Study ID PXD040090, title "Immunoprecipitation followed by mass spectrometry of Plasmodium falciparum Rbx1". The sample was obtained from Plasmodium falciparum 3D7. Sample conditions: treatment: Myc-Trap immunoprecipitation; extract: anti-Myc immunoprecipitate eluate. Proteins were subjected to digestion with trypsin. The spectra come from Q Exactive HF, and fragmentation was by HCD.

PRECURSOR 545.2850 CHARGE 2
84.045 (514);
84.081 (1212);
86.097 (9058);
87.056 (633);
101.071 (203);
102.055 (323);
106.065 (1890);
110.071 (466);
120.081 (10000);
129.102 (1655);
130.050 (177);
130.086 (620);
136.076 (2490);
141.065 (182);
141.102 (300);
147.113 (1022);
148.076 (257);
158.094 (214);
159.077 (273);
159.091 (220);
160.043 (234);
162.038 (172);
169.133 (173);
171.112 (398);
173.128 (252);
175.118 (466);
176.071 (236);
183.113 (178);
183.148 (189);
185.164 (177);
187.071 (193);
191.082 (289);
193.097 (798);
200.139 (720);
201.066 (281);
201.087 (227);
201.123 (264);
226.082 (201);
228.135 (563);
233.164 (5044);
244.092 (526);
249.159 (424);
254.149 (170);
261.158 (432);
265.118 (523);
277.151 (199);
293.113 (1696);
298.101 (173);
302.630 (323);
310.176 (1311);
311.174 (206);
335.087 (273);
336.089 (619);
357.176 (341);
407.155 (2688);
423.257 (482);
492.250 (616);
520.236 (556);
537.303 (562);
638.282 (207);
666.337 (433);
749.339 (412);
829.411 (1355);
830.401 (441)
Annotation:
84.045  imm E-H2O
84.081  imm K-NH3
86.097  imm L/I
87.056  imm N
102.055  imm E
120.081  imm F
129.102  y1-H2O
130.086  y1-NH3
136.076  imm Y
147.113  y1
200.139  int(NI-CO)
226.082  int(EN-H2O)
228.135  int(NI)
233.164  a2
244.092  int(EN)
261.158  b2
265.118  int(YE-CO)
293.113  int(YE)
310.176  y2
357.176  int(ENI)
407.155  int(YEN)
423.257  y3
520.236  int(IYEN)
537.303  y4
666.337  y5
829.411  y6
Peptide candidates:
#1 FIYENIYK [99%]
PTMs: none
Molecular formula: C54H76N10O14
Backbone bonds with an ion: 6 of 7
From protein: DNA damage-inducible protein 1, putative (PF3D7_1409300, Q8IM03)
Position in protein: 215-222
Organism: Plasmodium falciparum
Order taken from the database: F1-I2